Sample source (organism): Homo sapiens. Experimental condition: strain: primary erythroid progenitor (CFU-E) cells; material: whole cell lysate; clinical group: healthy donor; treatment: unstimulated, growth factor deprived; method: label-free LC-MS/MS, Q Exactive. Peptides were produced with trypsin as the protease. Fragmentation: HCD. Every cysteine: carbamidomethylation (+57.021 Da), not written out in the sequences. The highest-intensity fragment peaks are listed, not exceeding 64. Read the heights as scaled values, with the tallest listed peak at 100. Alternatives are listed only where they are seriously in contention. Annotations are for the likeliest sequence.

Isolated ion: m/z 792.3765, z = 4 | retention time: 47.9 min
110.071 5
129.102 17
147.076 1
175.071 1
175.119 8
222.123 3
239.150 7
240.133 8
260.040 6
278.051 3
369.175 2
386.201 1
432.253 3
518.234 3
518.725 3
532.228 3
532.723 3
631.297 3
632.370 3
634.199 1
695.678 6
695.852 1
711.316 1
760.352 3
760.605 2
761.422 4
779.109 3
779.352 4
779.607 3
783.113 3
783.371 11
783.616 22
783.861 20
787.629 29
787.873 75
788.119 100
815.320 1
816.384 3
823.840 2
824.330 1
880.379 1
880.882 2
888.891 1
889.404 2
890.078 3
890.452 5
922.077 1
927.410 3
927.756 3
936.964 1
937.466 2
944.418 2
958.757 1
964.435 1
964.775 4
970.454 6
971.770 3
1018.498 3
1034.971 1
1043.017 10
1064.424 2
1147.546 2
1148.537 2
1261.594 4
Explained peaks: 175.119 y1; 432.253 y3; 632.370 y5; 761.422 y6; 890.452 y7; 1018.498 y8; 1147.546 y9; 1261.594 y10; 631.297 y10++; 936.964 y15++; 1043.017 y17++; 695.678 y17+++; 889.404 y22+++; 927.410 y23+++; 970.454 y24+++; 386.201 b3; 944.418 b8; 888.891 b15++; 239.150 b2-H2O; 240.133 b2-NH3; 369.175 b3-NH3; 1064.424 b9-NH3; 532.228 b9-H2O++; 532.723 b9-NH3++; 823.840 b14-NH3++; 880.379 b15-NH3++; 787.629 precursor-H2O++++; 787.873 precursor-NH3++++; 110.071 imm H; 788.119 precursor-NH3++++ isotope; 880.882 b15-NH3++ isotope; 937.466 y15++ isotope
Best match: QKENSDQNHPDNQQLKNEQEESIKER via the M+1 peak
Chance of being right: 0.90
Elemental formula: C127H205N43O52; Calculated monoisotopic mass: 3164.4719 Da; Share of listed intensity explained: 69%; From protein: Kinesin-like protein KIF15 (KIF15, Q9NS87); Neutral mass: 3165.477 Da (M+1 peak); Residues whose order the peaks leave open: Q1-K2, S5-N8, P10-D11, N12-L15, S22-I23, K24-E25